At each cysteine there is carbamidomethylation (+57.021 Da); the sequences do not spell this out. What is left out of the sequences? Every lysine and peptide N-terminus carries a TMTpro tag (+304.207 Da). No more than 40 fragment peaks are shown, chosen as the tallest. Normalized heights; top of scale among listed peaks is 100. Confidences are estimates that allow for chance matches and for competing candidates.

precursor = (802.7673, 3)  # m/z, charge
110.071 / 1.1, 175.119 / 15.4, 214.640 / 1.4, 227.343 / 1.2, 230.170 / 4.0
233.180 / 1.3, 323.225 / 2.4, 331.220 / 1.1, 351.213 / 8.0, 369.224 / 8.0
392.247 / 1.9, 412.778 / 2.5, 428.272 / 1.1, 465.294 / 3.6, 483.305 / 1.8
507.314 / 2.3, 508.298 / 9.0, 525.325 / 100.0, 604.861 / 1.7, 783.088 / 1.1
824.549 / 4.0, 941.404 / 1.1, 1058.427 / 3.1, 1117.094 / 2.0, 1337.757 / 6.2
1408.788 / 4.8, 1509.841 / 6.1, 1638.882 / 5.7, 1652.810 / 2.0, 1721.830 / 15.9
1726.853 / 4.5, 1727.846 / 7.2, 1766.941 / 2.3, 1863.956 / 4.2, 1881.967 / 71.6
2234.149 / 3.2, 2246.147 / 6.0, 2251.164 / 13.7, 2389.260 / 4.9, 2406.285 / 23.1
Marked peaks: y1 = 175.119, y3++ = 214.640, y2 = 331.220, PPR internal = 351.213, b1 = 392.247, b2++ = 412.778, y3 = 428.272, y4-H2O = 507.314, y4-NH3 = 508.298, y4 = 525.325, b6++ = 604.861, b2 = 824.549, b7 = 1337.757, b8 = 1408.788, b9 = 1509.841, b10 = 1638.882, b12 = 1766.941, b13-H2O = 1863.956, b13 = 1881.967, prec = 2406.285
Possible identities:
1. SKPEGTEATEGADPPRR (99%)
Modified residues: only the fixed ones; Molecular formula: C89[13C]14H170N26[15N]4O35; Precursor error: +0.2 ppm; Bond coverage: 12 of 16; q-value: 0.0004; Stretches of unproven order: P3-T6, G11-A12

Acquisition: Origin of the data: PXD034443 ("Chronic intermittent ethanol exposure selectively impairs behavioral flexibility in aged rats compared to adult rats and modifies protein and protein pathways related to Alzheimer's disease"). Organism(s): Rattus norvegicus. Cleaved with trypsin. MS instrument: Q Exactive HF.